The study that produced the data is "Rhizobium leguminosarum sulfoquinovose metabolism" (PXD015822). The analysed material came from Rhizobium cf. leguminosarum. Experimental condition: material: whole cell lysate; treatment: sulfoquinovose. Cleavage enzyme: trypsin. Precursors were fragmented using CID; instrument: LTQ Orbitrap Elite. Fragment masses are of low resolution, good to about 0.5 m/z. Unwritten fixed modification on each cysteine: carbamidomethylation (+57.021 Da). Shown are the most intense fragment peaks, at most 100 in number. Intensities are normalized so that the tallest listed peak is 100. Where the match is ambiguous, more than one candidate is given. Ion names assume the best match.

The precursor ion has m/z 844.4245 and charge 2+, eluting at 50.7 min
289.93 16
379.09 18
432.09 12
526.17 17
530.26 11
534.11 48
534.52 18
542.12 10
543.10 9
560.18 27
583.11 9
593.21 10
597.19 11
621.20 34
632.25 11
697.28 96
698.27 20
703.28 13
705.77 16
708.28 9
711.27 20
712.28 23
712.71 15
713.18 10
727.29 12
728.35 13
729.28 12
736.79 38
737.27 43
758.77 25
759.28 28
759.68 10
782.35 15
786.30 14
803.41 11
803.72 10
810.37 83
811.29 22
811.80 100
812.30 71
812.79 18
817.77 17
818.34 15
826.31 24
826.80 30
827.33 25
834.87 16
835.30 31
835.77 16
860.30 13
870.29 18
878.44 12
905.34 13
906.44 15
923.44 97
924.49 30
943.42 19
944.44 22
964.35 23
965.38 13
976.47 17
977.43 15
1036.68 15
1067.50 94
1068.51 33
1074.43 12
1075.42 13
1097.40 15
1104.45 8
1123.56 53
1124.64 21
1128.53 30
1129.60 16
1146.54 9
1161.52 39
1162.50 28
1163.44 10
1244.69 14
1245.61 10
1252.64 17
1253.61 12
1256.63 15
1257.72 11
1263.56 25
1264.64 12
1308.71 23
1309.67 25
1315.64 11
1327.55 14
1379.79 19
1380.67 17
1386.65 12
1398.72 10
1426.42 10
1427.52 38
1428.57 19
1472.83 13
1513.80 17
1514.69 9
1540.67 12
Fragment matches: 432.09 is y4, 560.18 is y5, 697.28 is y6, 698.27 is y6 isotope, 708.28 is y12++, 736.79 is y13++, 810.37 is y7, 811.29 is y7 isotope, 835.30 is parent-H2O++, 860.30 is b8-H2O, 878.44 is b8, 906.44 is y8-NH3, 923.44 is y8, 924.49 is y8 isotope, 1036.68 is y9, 1123.56 is y10, 1124.64 is y10 isotope, 1128.53 is b10, 1129.60 is b10 isotope, 1252.64 is y11, 1253.61 is y11 isotope, 1256.63 is b11, 1257.72 is b11 isotope, 1309.67 is b12-H2O, 1327.55 is b12, 1398.72 is b13, 1472.83 is y13, 1513.80 is b14, 1514.69 is b14 isotope
Assignment: SQGYESILLHQAADR
How sure: 0.99
Other candidates: -
PTMs: none
Calculated monoisotopic mass: 1686.8325 Da
Explained intensity: 35%
Bond coverage: 13 of 14
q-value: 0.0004
Observed mass: 1686.834 Da